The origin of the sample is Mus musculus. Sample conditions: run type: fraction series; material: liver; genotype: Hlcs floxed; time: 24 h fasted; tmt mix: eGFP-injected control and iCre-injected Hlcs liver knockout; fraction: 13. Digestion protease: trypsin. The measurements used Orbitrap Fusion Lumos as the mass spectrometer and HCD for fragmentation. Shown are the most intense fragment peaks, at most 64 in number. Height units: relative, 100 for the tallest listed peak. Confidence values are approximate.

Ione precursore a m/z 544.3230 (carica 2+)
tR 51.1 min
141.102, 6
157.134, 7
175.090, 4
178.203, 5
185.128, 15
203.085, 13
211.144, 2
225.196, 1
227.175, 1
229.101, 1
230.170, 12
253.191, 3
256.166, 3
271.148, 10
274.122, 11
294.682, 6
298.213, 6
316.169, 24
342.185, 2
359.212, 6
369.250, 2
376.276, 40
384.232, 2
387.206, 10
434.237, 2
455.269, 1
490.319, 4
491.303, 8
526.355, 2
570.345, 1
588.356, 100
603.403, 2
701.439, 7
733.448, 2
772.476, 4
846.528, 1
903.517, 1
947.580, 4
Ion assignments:
m/z 376.276: y(1)
m/z 491.303: y(2)
m/z 588.356: y(3)
m/z 701.439: y(4)
m/z 772.476: y(5)
m/z 903.517: y(6)
m/z 185.128: b(2)
m/z 316.169: b(3)
m/z 387.206: b(4)
m/z 570.345: y(3)-18
m/z 157.134: a(2)
m/z 359.212: a(4)
m/z 175.090: int. AM-28
m/z 203.085: int. AM
m/z 211.144: int. IP
m/z 274.122: int. AMA
m/z 230.170: tag ion
Candidates:
1. LAMAIPDK(+229.16) (0.99)
Modifications: a TMT 6/10/11-plex tag on K8
Elemental formula: C46[13C]4H87N10[15N]O13S
Calculated monoisotopic mass: 1086.6310 Da
Precursor mass error: +0.4 ppm
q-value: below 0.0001
Precursor neutral mass: 1086.631 Da